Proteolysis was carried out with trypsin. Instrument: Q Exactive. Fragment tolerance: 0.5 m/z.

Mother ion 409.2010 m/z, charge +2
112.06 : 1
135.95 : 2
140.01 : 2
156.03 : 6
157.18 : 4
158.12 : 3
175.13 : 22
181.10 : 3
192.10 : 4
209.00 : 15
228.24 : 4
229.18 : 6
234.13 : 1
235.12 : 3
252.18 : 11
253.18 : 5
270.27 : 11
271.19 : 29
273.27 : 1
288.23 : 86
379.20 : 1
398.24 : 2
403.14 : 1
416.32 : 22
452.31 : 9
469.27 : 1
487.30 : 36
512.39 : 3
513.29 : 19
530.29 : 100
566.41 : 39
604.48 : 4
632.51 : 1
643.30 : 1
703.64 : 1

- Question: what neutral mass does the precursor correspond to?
  816.387 Da, which is the difference m/z − 1.00728 multiplied by 2.

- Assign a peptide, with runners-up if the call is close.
  GGWDNLR
Assignment confidence: 0.90

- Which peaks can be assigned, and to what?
  175.13 is y1 | 270.27 is y2-H2O | 271.19 is y2-NH3 | 288.23 is y2 | 416.32 is b4 | 512.39 is b5-H2O | 513.29 is b5-NH3 | 530.29 is b5

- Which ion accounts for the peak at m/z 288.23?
  Identity of m/z 288.23: y2 - the last 2 residues (LR), charge 1+.

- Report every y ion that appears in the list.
  y1 and y2.

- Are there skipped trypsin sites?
  Count: 0.